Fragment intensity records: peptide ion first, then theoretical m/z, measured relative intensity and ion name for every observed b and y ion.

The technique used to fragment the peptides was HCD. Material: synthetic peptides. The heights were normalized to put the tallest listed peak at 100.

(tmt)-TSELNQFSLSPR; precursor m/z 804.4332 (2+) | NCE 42
175.1190 41 y1
272.1717 47 y2
331.2179 34 b1
359.2037 20 y3
418.2499 22 b2
472.2878 9 y4
547.2925 100 b3
559.3198 15 y5
660.3766 61 b4
706.3882 12 y6
774.4195 46 b5
834.4468 8 y7
902.4781 40 b6
948.4897 14 y8
1049.5465 11 b7
1061.5739 16 y9
1136.5785 10 b8
1190.6165 5 y10
1277.6484 9 y11
1433.7474 7 b11

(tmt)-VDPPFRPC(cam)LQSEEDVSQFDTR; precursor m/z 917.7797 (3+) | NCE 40
175.1190 24 y1
276.1666 92 y2
329.2386 19 b1
391.1936 1 y3
444.2656 100 b2
538.2620 2 y4
541.3184 9 b3
656.3577 1 b9++
666.3206 1 y5
720.3870 1 b10++
753.3526 4 y6
785.4395 3 b5
852.4210 15 y7
950.4590 4 b14++
967.4479 4 y8
1096.4906 2 y9
1154.5367 6 y19++
1312.5652 2 y11
1440.6238 2 y12
1810.7913 1 y15

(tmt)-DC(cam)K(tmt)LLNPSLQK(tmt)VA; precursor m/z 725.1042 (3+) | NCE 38
189.1234 1 y2
345.1971 30 b1
431.7465 33 b3++
488.2885 62 b4++
505.2278 7 b2
544.8306 51 b5++
546.3813 28 y3
601.8520 100 b6++
650.3784 7 b7++
674.4398 24 y4
693.8944 24 b8++
750.4365 7 b9++
787.5239 20 y5
814.4658 9 b10++
862.4857 7 b3
874.5559 13 y6
915.0578 10 y12++
971.6087 42 y7
975.5698 9 b4
1085.6516 12 y8
1088.6538 7 b5
1198.7357 5 y9
1202.6968 14 b6

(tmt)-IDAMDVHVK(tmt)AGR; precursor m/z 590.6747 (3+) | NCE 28
175.1190 20 y1
232.1404 3 y2
303.1775 5 y3
330.7213 2 y4++
343.2543 9 b1
380.2556 3 y5++
448.7850 13 y6++
458.2812 23 b2
498.3192 100 y7++
506.2602 9 b7++
529.3184 10 b3
555.8327 3 y8++
621.3529 3 y9++
656.8715 24 y10++
660.4354 10 y4
714.3849 17 y11++
734.4233 8 b9++
759.5038 11 y5
769.9419 7 b10++
775.3857 83 b5
798.4526 18 b11++
874.4542 20 b6
896.5627 7 y6
995.6312 3 y7
1011.5131 3 b7
1110.6581 4 y8
1241.6986 2 y9
1312.7357 1 y10

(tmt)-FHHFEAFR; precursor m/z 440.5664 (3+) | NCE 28
175.1190 9 y1
257.6524 4 b2++
322.1874 2 y2
326.1819 44 b3++
335.1714 3 y5++
377.2386 22 b1
393.2245 18 y3
399.7161 13 b4++
403.7008 76 y6++
464.2374 11 b5++
472.2303 4 y7++
499.7559 8 b6++
514.2975 100 b2
522.2671 47 y4
573.2901 1 b7++
651.3564 8 b3
669.3355 64 y5
806.3944 4 y6

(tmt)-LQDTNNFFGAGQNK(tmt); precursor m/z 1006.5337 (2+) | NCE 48
343.2543 100 b1
376.2757 35 y1
471.3128 47 b2
490.3187 25 y2
586.3398 89 b3
618.3773 3 y3
675.3987 9 y4
687.3875 11 b4
746.4358 4 y5
801.4304 21 b5
803.4573 8 y6
915.4733 18 b6
950.5257 2 y7
1062.5417 3 b7

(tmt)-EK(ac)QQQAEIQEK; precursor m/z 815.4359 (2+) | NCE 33
276.1554 21 y2
457.2507 26 b5++
492.7692 42 b6++
517.2980 36 y4
529.3184 21 b2
557.2905 33 b7++
646.3406 28 y5
657.3769 27 b3
717.3777 18 y6
913.4941 31 b5
984.5312 21 b6
1113.5737 100 b7
1226.6578 52 b8
1483.7590 23 b10

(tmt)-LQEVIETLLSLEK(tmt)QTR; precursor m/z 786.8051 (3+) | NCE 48
175.1190 25 y1
276.1666 7 y2
343.2543 46 b1
381.2452 7 y4++
404.2252 6 y3
445.7665 1 y5++
471.3128 42 b2
502.3085 1 y6++
545.8245 3 y7++
600.3555 100 b3
602.3666 4 y8++
699.4238 66 b4
709.4324 2 y10++
761.4831 9 y4
812.5079 21 b5
830.4958 3 y12++
890.5257 5 y5
941.5505 16 b6
1003.6097 3 y6
1042.5981 7 b7
1090.6418 10 y7
1155.6823 1 b8
1203.7258 6 y8
1316.8099 2 y9
1417.8575 2 y10
1546.9001 2 y11
1659.9843 1 y12

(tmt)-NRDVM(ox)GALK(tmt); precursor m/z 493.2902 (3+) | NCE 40
245.1835 5 y2++
250.6608 15 b2++
308.1742 100 b3++
344.2131 71 b1
357.7084 9 b4++
376.2757 100 y1
431.2261 2 b5++
459.7369 3 b6++
489.3598 70 y2
495.2554 5 b7++
500.3142 5 b2
551.7975 2 b8++
560.3969 24 y3
615.3412 20 b3
617.4184 68 y4
714.4096 5 b4
764.4538 1 y5
918.4665 1 b6
989.5036 2 b7

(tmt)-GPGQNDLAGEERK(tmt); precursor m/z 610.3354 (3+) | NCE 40
266.6920 21 y2++
287.1917 43 b1
331.2133 33 y3++
376.2757 42 y1
384.2444 3 b2
395.7346 2 y4++
424.2454 5 y5++
441.2659 26 b3
459.7639 8 y6++
516.3060 71 y7++
532.3768 7 y2
569.3245 33 b4
573.8195 5 y8++
630.8409 5 y9++
661.4194 8 y3
683.3674 10 b5
694.8702 4 y10++
723.3809 7 y11++
727.3653 6 b12++
771.9073 30 y12++
790.4620 2 y4
798.3943 100 b6
847.4835 13 y5
911.4784 12 b7
918.5206 15 y6
982.5155 8 b8
1031.6046 14 y7
1039.5370 5 b9
1146.6316 6 y8
1168.5796 10 b10
1260.6746 8 y9
1297.6222 4 b11
1388.7332 5 y10
1445.7546 6 y11

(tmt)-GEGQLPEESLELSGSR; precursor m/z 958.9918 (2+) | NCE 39
175.1190 29 y1
262.1510 5 y2
287.1917 20 b1
319.1725 10 y3
406.2045 13 y4
416.2343 37 b2
473.2557 24 b3
519.2885 32 y5
601.3143 100 b4
648.3311 5 y6
714.3984 58 b5
761.4152 4 y7
848.4472 15 y8
940.4937 6 b7
977.4898 9 y9
1069.5364 5 b8
1106.5323 2 y10
1156.5684 5 b9
1203.5852 25 y11
1269.6525 2 b10
1316.6692 5 y12
1398.6949 4 b11
1501.7493 4 y14
1742.8646 1 b15

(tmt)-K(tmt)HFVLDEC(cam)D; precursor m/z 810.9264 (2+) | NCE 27
294.0754 11 y2
423.1180 2 y3
485.8156 37 b4++
542.3576 39 b5++
587.4281 11 b1
599.8711 100 b6++
651.2290 3 y5
664.3923 42 b7++
724.4870 6 b2
744.4077 25 b8++
750.2974 2 y6
871.5554 5 b3
897.3658 1 y7
970.6238 5 b4
1034.4248 4 y8
1083.7079 2 b5
1198.7349 3 b6
1327.7775 2 b7

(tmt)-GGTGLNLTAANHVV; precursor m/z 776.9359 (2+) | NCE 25
354.2136 7 y3
468.2565 4 y4
539.2936 2 y5
610.3307 2 y6
615.3663 2 b5
668.8622 75 b12++
711.3784 2 y7
718.3964 100 b13++
729.4092 2 b6
842.4933 3 b7
943.5410 3 b8
1014.5781 4 b9
1085.6152 5 b10
1199.6582 12 b11

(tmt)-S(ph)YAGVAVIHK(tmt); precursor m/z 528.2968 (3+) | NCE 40
257.1710 92 y2++
313.7130 13 y3++
363.2472 2 y4++
376.2757 88 y1
397.1686 8 b1
398.7657 3 y5++
512.3292 4 y8++
513.3347 100 y2
560.2319 3 b2
626.4187 28 y3
631.2690 11 b3
688.2905 27 b4
725.4871 5 y4
787.3589 31 b5
796.5242 4 y5
858.3960 29 b6
957.4644 8 b7
1070.5485 1 b8